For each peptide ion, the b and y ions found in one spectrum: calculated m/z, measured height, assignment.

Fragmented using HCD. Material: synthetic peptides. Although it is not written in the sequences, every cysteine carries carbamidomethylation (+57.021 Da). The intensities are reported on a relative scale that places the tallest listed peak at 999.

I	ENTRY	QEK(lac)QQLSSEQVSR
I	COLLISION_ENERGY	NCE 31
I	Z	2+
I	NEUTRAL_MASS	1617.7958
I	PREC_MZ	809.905
Peak|m/z|intensidad|asignación
1|175.12|356|y1
2|262.15|203|y2
3|353.18|7|y6++
4|361.22|59|y3
5|414.22|20|b6++
6|458.22|155|b3
7|489.28|99|y4
8|586.28|76|b4
9|618.32|103|y5
10|679.33|53|b11++
11|705.35|185|y6
12|722.85|32|b12++
13|792.38|999|y7
14|827.43|13|b6
15|905.47|366|y8
16|914.46|4|b7
17|1033.53|206|y9
18|1161.59|214|y10
19|1361.70|79|y11
20|1444.69|22|b12

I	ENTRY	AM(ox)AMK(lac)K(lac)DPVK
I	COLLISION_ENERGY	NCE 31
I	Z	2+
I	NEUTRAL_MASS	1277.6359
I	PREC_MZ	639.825
Peak|m/z|intensidad|asignación
1|147.11|198|y1
2|219.08|608|b2
3|246.18|26|y2
4|290.12|494|b3
5|311.14|18|b5++
6|343.23|500|y3
7|421.16|18|b4
8|429.75|12|y6++
9|458.26|170|y4
10|495.27|126|y7++
11|517.24|20|b8++
12|530.79|19|y8++
13|566.77|25|b9++
14|604.31|136|y9++
15|658.38|365|y5
16|821.39|61|b6
17|858.49|358|y6
18|936.42|31|b7
19|989.53|328|y7
20|1060.57|999|y8

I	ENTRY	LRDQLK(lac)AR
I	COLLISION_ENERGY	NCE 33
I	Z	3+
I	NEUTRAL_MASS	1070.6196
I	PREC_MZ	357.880
Peak|m/z|intensidad|asignación
1|175.12|473|y1
2|223.64|32|y3++
3|246.16|717|y2
4|270.19|104|b2
5|385.22|478|b3
6|446.27|999|y3
7|479.78|61|y7++
8|513.28|462|b4
9|559.36|157|y4
10|626.36|147|b5

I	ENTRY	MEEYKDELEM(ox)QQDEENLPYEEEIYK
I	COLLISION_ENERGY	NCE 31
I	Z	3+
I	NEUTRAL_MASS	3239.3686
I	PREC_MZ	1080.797
Peak|m/z|intensidad|asignación
1|147.11|521|y1
2|261.09|368|b2
3|310.18|178|y2
4|341.15|23|b5++
5|390.13|175|b3
6|535.76|438|y8++
7|552.30|132|y4
8|553.20|43|b4
9|584.25|69|b9++
10|592.30|131|y9++
11|681.29|177|b5
12|681.35|158|y5
13|778.36|144|y12++
14|796.32|183|b6
15|810.39|185|y6
16|972.38|54|b15++
17|1038.44|120|b8
18|1070.50|999|y8
19|1085.94|194|b17++
20|1167.49|115|b9
21|1183.59|59|y9
22|1216.00|35|b19++
23|1297.63|38|y10
24|1314.52|91|b10
25|1426.67|19|y11
26|1555.72|68|y12
27|1570.64|16|b12
28|1798.80|85|y14

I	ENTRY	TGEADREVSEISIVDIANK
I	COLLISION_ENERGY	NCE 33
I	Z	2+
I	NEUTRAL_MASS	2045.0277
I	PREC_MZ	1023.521
Peak|m/z|intensidad|asignación
1|147.11|585|y1
2|261.16|999|y2
3|332.19|957|y3
4|445.28|525|y4
5|560.30|360|y5
6|594.28|253|b11++
7|637.80|191|b12++
8|659.37|354|y6
9|858.40|330|b8
10|1074.47|413|b10
11|1187.55|351|b11
12|1274.59|248|b12
13|1387.67|284|b13
14|1486.74|179|b14
15|1601.77|510|b15
16|1758.92|244|y16

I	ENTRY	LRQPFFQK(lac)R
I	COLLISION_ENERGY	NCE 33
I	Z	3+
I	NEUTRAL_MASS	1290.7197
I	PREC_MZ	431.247
Peak|m/z|intensidad|asignación
1|175.12|250|y1
2|199.63|75|b3++
3|248.16|40|b4++
4|270.19|210|b2
5|321.69|11|b5++
6|325.68|15|y4++
7|375.24|201|y2
8|398.25|999|b3
9|495.30|12|b4
10|503.29|507|y3
11|589.83|36|y8++
12|642.37|243|b5
13|650.36|799|y4
14|789.44|18|b6
15|797.43|81|y5
16|894.48|8|y6

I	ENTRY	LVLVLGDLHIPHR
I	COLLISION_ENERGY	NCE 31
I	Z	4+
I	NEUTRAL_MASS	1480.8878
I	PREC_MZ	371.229
Peak|m/z|intensidad|asignación
1|175.12|301|y1
2|205.12|8|y3++
3|213.16|770|b2
4|220.46|13|y5+++
5|296.50|6|y7+++
6|312.18|75|y2
7|315.51|16|y8+++
8|326.24|296|b3
9|330.19|160|y5++
10|353.20|316|y9+++
11|386.22|7|y10+++
12|386.73|162|y6++
13|409.23|999|y3
14|425.31|82|b4
15|444.25|95|y7++
16|472.76|569|y8++
17|522.31|357|y4
18|529.30|607|y9++
19|578.83|132|y10++
20|659.37|154|y5
21|772.46|21|y6
22|944.51|37|y8

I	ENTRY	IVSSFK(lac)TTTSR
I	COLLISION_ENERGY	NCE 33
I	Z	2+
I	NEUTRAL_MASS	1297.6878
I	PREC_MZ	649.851
Peak|m/z|intensidad|asignación
1|175.12|178|y1
2|213.16|264|b2
3|262.15|19|y2
4|300.19|36|b3
5|363.20|30|y3
6|383.21|16|y6++
7|456.74|35|y7++
8|464.25|68|y4
9|565.29|216|y5
10|765.41|203|y6
11|912.48|165|y7
12|999.51|158|y8
13|1086.54|999|y9
14|1185.61|83|y10

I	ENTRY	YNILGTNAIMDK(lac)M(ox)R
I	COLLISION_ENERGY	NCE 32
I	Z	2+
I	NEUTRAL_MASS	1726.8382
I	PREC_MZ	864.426
Peak|m/z|intensidad|asignación
1|175.12|83|y1
2|278.11|999|b2
3|322.15|37|y2
4|391.20|312|b3
5|476.73|10|y7++
6|522.27|104|y3
7|561.30|25|b5
8|637.30|71|y4
9|768.34|142|y5
10|776.39|9|b7
11|881.42|66|y6
12|952.46|84|y7
13|1066.50|55|y8
14|1091.56|4|b10
15|1167.55|33|y9
16|1206.58|15|b11
17|1224.57|215|y10
18|1337.66|140|y11
19|1450.74|11|y12

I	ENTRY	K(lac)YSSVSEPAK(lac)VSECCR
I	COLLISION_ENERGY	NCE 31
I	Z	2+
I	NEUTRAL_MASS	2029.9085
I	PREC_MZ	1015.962
Peak|m/z|intensidad|asignación
1|175.12|114|y1
2|364.19|854|b2
3|451.22|999|b3
4|511.25|16|b9++
5|538.25|402|b4
6|637.32|371|b5
7|654.29|26|y10++
8|724.35|117|b6
9|747.34|20|y12++
10|834.37|6|y14++
11|853.39|256|b7
12|1021.48|31|b9
13|1081.48|8|y8
14|1320.67|127|b11

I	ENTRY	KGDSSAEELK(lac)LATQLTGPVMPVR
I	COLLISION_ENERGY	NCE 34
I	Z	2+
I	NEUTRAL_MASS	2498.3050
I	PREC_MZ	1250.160
Peak|m/z|intensidad|asignación
1|175.12|181|y1
2|301.15|129|b3
3|371.24|308|y3
4|475.21|67|b5
5|502.28|179|y4
6|546.25|114|b6
7|675.29|168|b7
8|698.40|199|y6
9|755.42|379|y7
10|804.34|235|b8
11|856.47|342|y8
12|917.42|301|b9
13|969.55|234|y9
14|1097.61|303|y10
15|1117.54|368|b10
16|1198.66|604|y11
17|1230.62|183|b11
18|1269.70|999|y12
19|1301.66|110|b12
20|1382.78|799|y13
21|1402.71|45|b13
22|1582.90|475|y14
23|1695.98|234|y15
24|1744.90|41|b16
25|1825.03|147|y16
26|1954.07|72|y17

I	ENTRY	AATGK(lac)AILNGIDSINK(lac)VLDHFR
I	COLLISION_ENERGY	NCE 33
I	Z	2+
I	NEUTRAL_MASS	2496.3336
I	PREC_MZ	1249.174
Peak|m/z|intensidad|asignación
1|143.08|24|b2
2|175.12|153|y1
3|244.13|82|b3
4|301.15|19|b4
5|322.19|113|y2
6|459.25|999|y3
7|501.27|359|b5
8|572.30|397|b6
9|574.27|196|y4
10|685.39|236|b7
11|687.36|325|y5
12|786.43|170|y6
13|798.47|74|b8
14|969.54|63|b10
15|986.54|129|y7
16|1100.58|280|y8
17|1127.61|27|y19++
18|1178.14|25|y20++
19|1213.66|92|y21++
20|1213.67|92|y9
21|1284.68|27|b13
22|1300.70|476|y10
23|1415.73|363|y11
24|1528.81|120|y12
25|1585.83|374|y13
26|1699.88|443|y14
27|1812.96|397|y15
28|1926.04|151|y16
29|1997.08|83|y17

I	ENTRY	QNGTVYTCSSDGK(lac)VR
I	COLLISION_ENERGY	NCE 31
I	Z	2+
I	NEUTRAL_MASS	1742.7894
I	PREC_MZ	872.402
Peak|m/z|intensidad|asignación
1|175.12|725|y1
2|243.11|390|b2
3|274.19|325|y2
4|300.13|132|b3
5|401.18|368|b4
6|474.30|41|y3
7|531.32|999|y4
8|646.35|145|y5
9|733.38|121|y6
10|820.42|449|y7
11|1501.70|100|y13

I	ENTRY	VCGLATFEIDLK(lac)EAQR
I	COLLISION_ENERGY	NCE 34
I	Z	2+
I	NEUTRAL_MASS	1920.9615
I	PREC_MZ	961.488
Peak|m/z|intensidad|asignación
1|175.12|285|y1
2|303.18|76|y2
3|317.13|292|b3
4|374.21|244|y3
5|503.26|188|y4
6|703.37|220|y5
7|774.88|28|b13++
8|816.46|679|y6
9|931.48|583|y7
10|1044.57|541|y8
11|1173.61|658|y9
12|1320.68|736|y10
13|1421.73|999|y11
14|1492.76|829|y12
15|1605.85|61|y13
16|1662.87|322|y14